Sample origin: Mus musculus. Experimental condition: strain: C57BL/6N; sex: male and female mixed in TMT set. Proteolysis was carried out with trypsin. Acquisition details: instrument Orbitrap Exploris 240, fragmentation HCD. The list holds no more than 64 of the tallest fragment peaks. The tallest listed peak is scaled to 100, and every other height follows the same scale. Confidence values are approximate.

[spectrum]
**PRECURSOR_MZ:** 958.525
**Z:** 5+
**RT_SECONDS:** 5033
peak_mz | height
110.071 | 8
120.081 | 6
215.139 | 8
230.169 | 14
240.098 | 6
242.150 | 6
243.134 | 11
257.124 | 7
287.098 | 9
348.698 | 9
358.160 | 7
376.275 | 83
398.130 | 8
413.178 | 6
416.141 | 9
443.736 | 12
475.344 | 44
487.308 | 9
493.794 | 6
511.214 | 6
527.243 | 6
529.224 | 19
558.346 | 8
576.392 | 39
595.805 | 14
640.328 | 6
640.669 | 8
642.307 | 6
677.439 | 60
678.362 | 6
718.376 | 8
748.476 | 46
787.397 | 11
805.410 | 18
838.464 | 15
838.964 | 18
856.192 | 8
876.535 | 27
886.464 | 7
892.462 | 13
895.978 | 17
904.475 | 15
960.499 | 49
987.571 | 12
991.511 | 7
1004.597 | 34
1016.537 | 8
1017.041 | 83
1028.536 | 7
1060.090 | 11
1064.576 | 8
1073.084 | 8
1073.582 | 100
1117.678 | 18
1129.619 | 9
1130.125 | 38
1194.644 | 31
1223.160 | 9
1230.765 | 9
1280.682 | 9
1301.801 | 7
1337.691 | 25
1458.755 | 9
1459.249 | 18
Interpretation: [TMT6plex]-TGVAC[Carbamidomethyl]SVSQAQK[TMT6plex]DELILEGNDIELVSNSAALIQQATTVK[TMT6plex] - 99%
PTMs: a TMT 6/10/11-plex tag on the N-terminus, carbamidomethylation on C5, a TMT 6/10/11-plex tag on K12 and a TMT 6/10/11-plex tag on K39
Molecular formula: C197[13C]12H354N51[15N]3O70S
Calculated monoisotopic mass: 4787.5835 Da
Share of listed intensity explained: 83%
Cleavages seen: 26 of 38
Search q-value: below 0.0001
Observed mass: 4787.589 Da
Annotation:
m/z 1073.58: b16++
m/z 376.28: y1+
m/z 1017.04: b15++
m/z 677.44: y4+
m/z 960.50: b14++
m/z 748.48: y5+
m/z 475.34: y2+
m/z 576.39: y3+
m/z 1130.13: b17++
m/z 1004.60: y7+
m/z 1194.64: b18++
m/z 876.54: y6+
m/z 1337.69: b21++
m/z 1459.25: b23++ iso1
m/z 1117.68: y8+
m/z 805.41: b6+
m/z 838.96: b12++ iso1
m/z 895.98: b13++
m/z 904.48: b7+
m/z 838.46: b12++
m/z 230.17: cleaved tag
m/z 987.57: y7-NH3+
m/z 787.40: b6-H2O+
m/z 243.13: EL internal
m/z 416.14: EGND internal
m/z 287.10: GND internal
m/z 1230.77: y9+
m/z 1458.76: b23++
m/z 1223.16: b19++
m/z 487.31: b3+
m/z 215.14: EL-CO internal
m/z 718.38: b5+
m/z 1064.58: b16-H2O++
m/z 558.35: b4+
m/z 886.46: b7-H2O+
m/z 257.12: QQ internal
m/z 991.51: b8+
m/z 1301.80: y10+
m/z 358.16: DEL internal
m/z 493.79: y7-H2O++
m/z 242.15: IQ internal